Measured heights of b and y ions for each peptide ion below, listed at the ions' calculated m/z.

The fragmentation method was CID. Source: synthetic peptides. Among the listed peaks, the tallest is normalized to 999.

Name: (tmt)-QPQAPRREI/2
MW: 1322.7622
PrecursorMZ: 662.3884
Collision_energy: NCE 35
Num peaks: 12
358.2288 360 b1
417.2456 100 y3
454.2692 40 b6²⁺
483.7776 90 y8²⁺
532.3198 999 b7²⁺
573.3467 10 y4
583.3401 170 b3
596.8411 749 b8²⁺
670.3995 40 y5
741.4366 40 y6
907.5311 110 b6
966.5479 340 y8

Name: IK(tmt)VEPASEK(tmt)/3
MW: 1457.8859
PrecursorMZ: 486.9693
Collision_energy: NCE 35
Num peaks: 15
285.7125 10 b3²⁺
350.2338 190 b4²⁺
376.2757 110 y1
380.7238 999 y5²⁺
398.7601 40 b5²⁺
434.2787 190 b6²⁺
445.2451 50 y6²⁺
471.3492 220 b2
505.3183 80 y2
542.3160 90 b8²⁺
570.4177 90 b3
592.3503 180 y3
663.3875 40 y4
699.4603 430 b4
760.4402 240 y5

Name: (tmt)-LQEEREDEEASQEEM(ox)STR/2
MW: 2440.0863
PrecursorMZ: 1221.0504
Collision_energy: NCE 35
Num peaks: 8
600.3555 125 b3
729.3980 125 b4
1054.4470 125 y9
1129.5687 999 b7
1258.6113 250 b8
1312.5321 500 y11
1387.6538 250 b9
1802.8242 125 b13

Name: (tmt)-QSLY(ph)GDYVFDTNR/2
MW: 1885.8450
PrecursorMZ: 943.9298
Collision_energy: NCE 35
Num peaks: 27
358.2288 190 b1
376.1903 250 y6²⁺
390.2096 460 y3
445.2608 110 b2
457.7220 30 y7²⁺
505.2365 60 y4
515.2354 30 y8²⁺
558.3448 90 b3
652.3049 190 y5
665.2610 10 y10²⁺
721.8030 30 y11²⁺
751.3734 100 y6
765.3190 40 y12²⁺
801.3745 110 b4
858.3960 90 b5
914.4366 999 y7
973.4230 669 b6
1029.4636 20 y8
1086.4851 110 y9
1136.4863 140 b7
1235.5547 240 b8
1329.5148 70 y10
1382.6230 110 b9
1442.5988 70 y11
1497.6500 330 b10
1529.6309 100 y12
1712.7406 50 b12

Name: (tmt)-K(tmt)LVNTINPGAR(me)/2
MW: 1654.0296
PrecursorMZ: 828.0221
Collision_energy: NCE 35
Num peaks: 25
371.7140 10 y7²⁺
414.2459 250 y4
428.7354 20 y8²⁺
507.8392 170 b5²⁺
528.2889 120 y5
564.3813 200 b6²⁺
587.4281 589 b1
621.4027 749 b7²⁺
641.3729 120 y6
669.9291 60 b8²⁺
698.4398 410 b9²⁺
700.5121 310 b2
733.9584 430 b10²⁺
742.4206 260 y7
799.5806 619 b3
856.4636 350 y8
913.6235 220 b4
955.5320 350 y9
1014.6712 210 b5
1068.6160 669 y10
1127.7552 380 b6
1241.7982 999 b7
1338.8510 10 b8
1395.8724 40 b9
1466.9095 230 b10

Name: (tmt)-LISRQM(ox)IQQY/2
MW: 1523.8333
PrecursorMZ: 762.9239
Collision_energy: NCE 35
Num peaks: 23
310.1397 40 y2
343.2543 160 b1
414.2687 20 b5²⁺
438.1983 30 y3
456.3383 130 b2
487.7864 60 b6²⁺
535.2584 50 y8²⁺
543.3704 80 b3
544.3284 60 b7²⁺
551.2824 30 y4
591.8004 10 y9²⁺
608.3577 290 b8²⁺
672.3870 999 b9²⁺
698.3178 180 y5
699.4715 190 b4
826.3763 20 y6
827.5300 70 b5
974.5654 60 b6
982.4775 50 y7
1069.5095 140 y8
1087.6495 110 b7
1182.5936 140 y9
1215.7081 130 b8

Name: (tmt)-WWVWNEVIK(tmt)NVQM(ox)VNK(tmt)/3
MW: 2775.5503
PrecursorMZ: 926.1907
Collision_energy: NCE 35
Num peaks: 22
376.2757 400 y1
416.2495 400 b1
490.3187 400 y2
589.3871 200 y3
602.3289 400 b2
701.3973 599 b3
824.0050 200 y10²⁺
850.4899 999 b9²⁺
864.4811 200 y5
887.4766 200 b4
888.5263 400 y11²⁺
907.5114 599 b10²⁺
957.0455 999 b11²⁺
1021.0748 799 b12²⁺
1038.5874 599 y13²⁺
1077.5924 200 y7
1088.1217 200 y14²⁺
1130.5621 400 b6
1181.1613 599 y15²⁺
1201.1482 200 b15²⁺
1229.6305 200 b7
1342.7146 200 b8

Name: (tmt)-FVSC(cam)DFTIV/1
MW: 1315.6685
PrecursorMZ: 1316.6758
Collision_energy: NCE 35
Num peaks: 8
377.2386 20 b1
476.3070 100 b2
563.3391 60 b3
723.3697 60 b4
838.3967 889 b5
985.4651 430 b6
1086.5127 829 b7
1199.5968 999 b8

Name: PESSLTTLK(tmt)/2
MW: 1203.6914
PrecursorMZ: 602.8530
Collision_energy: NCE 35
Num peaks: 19
227.1026 140 b2
314.1347 180 b3
346.2312 20 y4²⁺
376.2757 959 y1
401.1667 70 b4
402.7733 60 y5²⁺
446.2893 70 y6²⁺
489.3598 549 y2
514.2507 170 b5
554.3266 60 y8²⁺
590.4075 420 y3
615.2985 150 b6
691.4551 999 y4
716.3461 100 b7
804.5392 190 y5
829.4302 100 b8
891.5712 110 y6
978.6033 270 y7
1107.6459 20 y8

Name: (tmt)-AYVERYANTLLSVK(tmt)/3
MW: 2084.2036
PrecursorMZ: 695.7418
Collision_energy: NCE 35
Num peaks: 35
301.2073 130 b1
376.2757 430 y1
424.7450 100 b5²⁺
464.2707 120 b2
475.3441 240 y2
502.3211 20 y7²⁺
506.2767 30 b6²⁺
537.8397 20 y8²⁺
541.7952 40 b7²⁺
562.3762 679 y3
563.3391 360 b3
598.8167 170 b8²⁺
619.3713 70 y9²⁺
649.3406 300 b9²⁺
675.4603 999 y4
697.4219 50 y10²⁺
705.8826 430 b10²⁺
762.4246 599 b11²⁺
788.5443 190 y5
805.9406 390 b12²⁺
811.4774 140 y12²⁺
848.4828 40 b5
855.4749 130 b13²⁺
889.5920 90 y6
893.0090 350 y13²⁺
1003.6349 50 y7
1074.6720 40 y8
1082.5833 30 b7
1196.6261 20 b8
1237.7354 90 y9
1297.6738 20 b9
1410.7579 40 b10
1523.8419 30 b11
1610.8740 10 b12
1709.9424 10 b13

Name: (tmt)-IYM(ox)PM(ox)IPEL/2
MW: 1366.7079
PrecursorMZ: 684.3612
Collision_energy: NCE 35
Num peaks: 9
358.1973 569 y3
471.2813 20 y4
506.3176 30 b2
618.3167 80 y5
653.3530 110 b3
715.3695 50 y6
862.4049 10 y7
897.4412 30 b5
1010.5252 999 b6

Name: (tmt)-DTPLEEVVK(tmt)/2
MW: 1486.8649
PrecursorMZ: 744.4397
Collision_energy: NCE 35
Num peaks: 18
345.1971 529 b1
376.2757 559 y1
446.2448 410 b2
475.3441 370 y2
521.8209 20 y7²⁺
543.2976 10 b3
572.3448 20 y8²⁺
574.4125 390 y3
656.3817 180 b4
703.4551 420 y4
785.4243 370 b5
832.4977 220 y5
914.4669 430 b6
945.5818 80 y6
1013.5353 390 b7
1042.6345 999 y7
1112.6036 370 b8
1143.6823 320 y8